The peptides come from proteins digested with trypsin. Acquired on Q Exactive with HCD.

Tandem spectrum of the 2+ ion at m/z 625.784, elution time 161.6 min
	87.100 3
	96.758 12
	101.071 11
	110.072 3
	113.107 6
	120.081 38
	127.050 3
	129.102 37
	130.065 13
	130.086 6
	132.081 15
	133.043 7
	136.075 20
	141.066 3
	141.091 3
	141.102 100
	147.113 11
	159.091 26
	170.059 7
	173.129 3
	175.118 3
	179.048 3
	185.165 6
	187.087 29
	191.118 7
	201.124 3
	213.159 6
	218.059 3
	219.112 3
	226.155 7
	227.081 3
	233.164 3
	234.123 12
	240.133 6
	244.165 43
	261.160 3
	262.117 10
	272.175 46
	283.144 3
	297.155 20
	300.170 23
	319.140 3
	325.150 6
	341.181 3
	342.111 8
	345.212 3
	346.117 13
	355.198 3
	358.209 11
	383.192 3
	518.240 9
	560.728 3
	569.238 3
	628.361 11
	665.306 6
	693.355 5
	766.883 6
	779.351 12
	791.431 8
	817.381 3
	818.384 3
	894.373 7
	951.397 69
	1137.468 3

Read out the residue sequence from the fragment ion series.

Precursor m/z 625.784, charge 2+, neutral mass 1249.553 Da.

y-ion ladder, read starting at the C-terminus, from H2O plus a proton (19.018):
y1 147.113: +128.095 = K
y2 244.165: +97.052 = P
y3 358.209: +114.044 = N
y4 518.240: +160.031 = C(+57.02)
y5 665.306: +147.066 = F
y6 779.351: +114.045 = N
y7 894.373: +115.022 = D
y8 951.397: +57.024 = G
y9 1137.468: +186.071 = W
From the last y ion to the intact peptide (MH+): 113.09 = L/I

LWGDNFC(+57.02)NPK, calculated mass 1249.555 Da, is the peptide that was matched. These steps cannot tell L from I.

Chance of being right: 99%
Interpreted peaks: {"120.08": "imm F", "129.10": "y1-H2O", "130.09": "y1-NH3", "133.04": "imm C(cam)", "147.11": "y1", "159.09": "imm W", "226.16": "y2-H2O", "234.12": "int. NF-CO", "244.17": "y2", "262.12": "int. NF", "272.18": "a2", "300.17": "b2", "341.18": "y3-NH3", "358.21": "y3", "518.24": "y4", "560.73": "y9-NH3 2+", "569.24": "y9 2+", "665.31": "y5", "779.35": "y6", "894.37": "y7", "951.40": "y8", "1137.47": "y9"}